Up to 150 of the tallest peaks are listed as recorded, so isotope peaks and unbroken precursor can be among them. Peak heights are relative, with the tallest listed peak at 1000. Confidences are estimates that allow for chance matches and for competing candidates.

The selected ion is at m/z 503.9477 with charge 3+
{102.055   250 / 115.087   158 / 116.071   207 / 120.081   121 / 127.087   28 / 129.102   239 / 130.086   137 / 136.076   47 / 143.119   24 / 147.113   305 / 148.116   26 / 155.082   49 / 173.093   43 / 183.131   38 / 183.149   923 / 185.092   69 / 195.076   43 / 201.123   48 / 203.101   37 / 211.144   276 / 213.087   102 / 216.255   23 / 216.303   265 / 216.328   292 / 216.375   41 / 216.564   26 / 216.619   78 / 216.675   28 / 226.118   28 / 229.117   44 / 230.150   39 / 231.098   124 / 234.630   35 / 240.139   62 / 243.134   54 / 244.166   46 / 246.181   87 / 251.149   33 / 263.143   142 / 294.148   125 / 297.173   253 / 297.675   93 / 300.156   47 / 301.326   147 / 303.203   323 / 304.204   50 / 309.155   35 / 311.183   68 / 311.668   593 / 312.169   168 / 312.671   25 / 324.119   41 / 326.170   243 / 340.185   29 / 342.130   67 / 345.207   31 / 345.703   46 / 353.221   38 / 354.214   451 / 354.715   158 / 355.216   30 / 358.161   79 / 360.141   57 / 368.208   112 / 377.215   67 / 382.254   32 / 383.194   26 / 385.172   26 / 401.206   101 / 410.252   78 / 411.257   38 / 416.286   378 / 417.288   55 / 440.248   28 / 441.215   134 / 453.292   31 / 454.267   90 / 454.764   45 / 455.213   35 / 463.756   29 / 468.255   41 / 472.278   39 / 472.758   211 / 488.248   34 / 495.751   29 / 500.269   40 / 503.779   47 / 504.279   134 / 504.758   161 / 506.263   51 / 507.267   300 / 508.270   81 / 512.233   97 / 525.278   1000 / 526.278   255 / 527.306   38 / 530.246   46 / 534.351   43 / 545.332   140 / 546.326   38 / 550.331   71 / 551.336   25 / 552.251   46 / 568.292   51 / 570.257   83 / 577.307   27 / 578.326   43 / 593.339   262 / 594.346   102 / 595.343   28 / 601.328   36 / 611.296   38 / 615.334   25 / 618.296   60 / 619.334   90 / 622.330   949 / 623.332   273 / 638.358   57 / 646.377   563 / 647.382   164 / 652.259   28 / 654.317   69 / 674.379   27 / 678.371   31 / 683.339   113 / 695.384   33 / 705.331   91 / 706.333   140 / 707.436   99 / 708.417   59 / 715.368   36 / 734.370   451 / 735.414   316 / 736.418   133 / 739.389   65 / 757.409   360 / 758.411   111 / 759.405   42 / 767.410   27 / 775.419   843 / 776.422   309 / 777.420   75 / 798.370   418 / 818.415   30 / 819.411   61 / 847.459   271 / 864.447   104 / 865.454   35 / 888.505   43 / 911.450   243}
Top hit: GPRVDPLETELGVK, 99%
Modified residues: none; Precursor mass error: +0.9 ppm; Share of listed intensity explained: 58%; Cleavages seen: 12 of 13; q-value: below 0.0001; From protein: Ubiquitin-protein ligase E3A (Ube3a, O08759); Protein's organism: Mus musculus; Observed mass: 1508.821 Da
Peak identities: 147.113 is y1, 246.181 is y2, 303.203 is y3, 416.286 is y4, 545.332 is y5, 646.377 is y6, 775.419 is y7, 888.505 is y8, 155.082 is b2, 311.183 is b3, 410.252 is b4, 525.278 is b5, 263.143 is b5²⁺, 622.330 is b6, 311.668 is b6²⁺, 735.414 is b7, 368.208 is b7²⁺, 129.102 is y1-H2O, 130.086 is y1-NH3, 757.409 is y7-H2O, 507.267 is b5-H2O, 127.087 is a2, 382.254 is a4, 183.149 is PL-CO internal, 185.092 is DP-CO internal, 203.101 is ET-CO internal, 211.144 is PL internal, 213.087 is DP internal, 231.098 is ET internal, 243.134 is LE internal, 300.156 is ELG internal, 326.170 is DPL internal, 340.185 is PLE internal, 342.130 is ETE-H2O internal, 360.141 is ETE internal, 401.206 is TELG internal, 455.213 is DPLE internal, 468.255 is PRVD internal, 102.055 is immonium E, 148.116 is y1 13C, 304.204 is y3 13C, 312.169 is b6²⁺ 13C, 312.671 is b6²⁺ 13C2, 411.257 is b4 13C, 417.288 is y4 13C, 508.270 is b5-H2O 13C, 526.278 is b5 13C, 623.332 is b6 13C, 647.382 is y6 13C, 736.418 is b7 13C, 758.411 is y7-H2O 13C, 776.422 is y7 13C, 777.420 is y7 13C2

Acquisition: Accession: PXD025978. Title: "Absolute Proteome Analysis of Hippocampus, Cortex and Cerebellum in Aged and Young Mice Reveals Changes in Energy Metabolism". The sample analysed here came from Mus musculus. Digestion enzyme: trypsin. Peptides were fragmented with HCD and the spectra were recorded on Q Exactive HF.